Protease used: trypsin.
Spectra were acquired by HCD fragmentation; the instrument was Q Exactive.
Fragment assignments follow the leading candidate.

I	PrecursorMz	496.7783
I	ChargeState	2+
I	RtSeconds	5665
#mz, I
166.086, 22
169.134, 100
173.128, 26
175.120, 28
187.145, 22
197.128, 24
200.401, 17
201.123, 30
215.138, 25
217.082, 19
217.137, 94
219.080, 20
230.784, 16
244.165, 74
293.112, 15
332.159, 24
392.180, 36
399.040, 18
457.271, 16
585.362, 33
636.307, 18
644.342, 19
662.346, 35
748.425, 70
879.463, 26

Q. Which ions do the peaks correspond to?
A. 244.165 = y2+, 585.362 = y5+, 748.425 = y6+, 879.463 = y7+, 636.307 = b5+, 217.137 = a2+, 392.180 = internal YVE

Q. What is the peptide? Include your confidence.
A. IMYVELPK, 0.99